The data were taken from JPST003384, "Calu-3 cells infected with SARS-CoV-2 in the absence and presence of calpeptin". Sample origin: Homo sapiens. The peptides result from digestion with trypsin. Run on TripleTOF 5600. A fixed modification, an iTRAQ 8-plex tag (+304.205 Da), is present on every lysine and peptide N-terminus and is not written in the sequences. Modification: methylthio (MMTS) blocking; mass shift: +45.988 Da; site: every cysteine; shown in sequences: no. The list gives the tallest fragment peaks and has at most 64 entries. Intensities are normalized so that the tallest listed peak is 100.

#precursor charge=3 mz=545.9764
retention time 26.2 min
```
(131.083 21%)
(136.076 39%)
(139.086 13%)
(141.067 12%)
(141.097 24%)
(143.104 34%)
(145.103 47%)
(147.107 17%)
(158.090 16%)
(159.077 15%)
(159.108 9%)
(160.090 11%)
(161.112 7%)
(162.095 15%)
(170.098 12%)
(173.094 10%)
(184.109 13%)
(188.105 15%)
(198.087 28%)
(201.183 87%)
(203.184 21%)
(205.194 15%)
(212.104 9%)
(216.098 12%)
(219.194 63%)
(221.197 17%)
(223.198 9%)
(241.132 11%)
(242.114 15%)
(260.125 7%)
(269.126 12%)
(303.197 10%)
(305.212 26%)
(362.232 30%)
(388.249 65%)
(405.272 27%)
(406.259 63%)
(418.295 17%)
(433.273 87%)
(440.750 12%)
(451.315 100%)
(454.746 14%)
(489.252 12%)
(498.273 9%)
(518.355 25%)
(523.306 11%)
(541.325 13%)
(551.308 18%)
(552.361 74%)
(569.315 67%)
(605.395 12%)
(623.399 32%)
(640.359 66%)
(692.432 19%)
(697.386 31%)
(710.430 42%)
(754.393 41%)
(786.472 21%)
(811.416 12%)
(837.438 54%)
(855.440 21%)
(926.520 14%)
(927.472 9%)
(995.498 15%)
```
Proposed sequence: TYAGGTASATK
Chance of being right: 99%
Formula: C57[13C]14H118N18[15N]2O23
Monoisotopic mass: 1634.9089 Da
Explained intensity: 47%
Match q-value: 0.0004
Source protein: Isoform 5 of Calpastatin (CAST, P20810-5)
Order not fixed by the main ion series: none
Annotated peaks: 136.076 (immonium Y), 159.077 (internal GT), 198.087 (internal GGT-H2O), 216.098 (internal GGT), 260.125 (internal TAS), 303.197 (y3-H2O++), 305.212 (whole tag), 406.259 (b1+), 451.315 (y1+), 541.325 (a2+), 551.308 (b2-H2O+), 552.361 (y2+), 569.315 (b2+), 605.395 (y3-H2O+), 623.399 (y3+), 640.359 (b3+), 692.432 (y4-H2O+), 697.386 (b4+), 710.430 (y4+), 754.393 (b5+), 837.438 (b6-H2O+), 855.440 (b6+), 995.498 (b8-H2O+)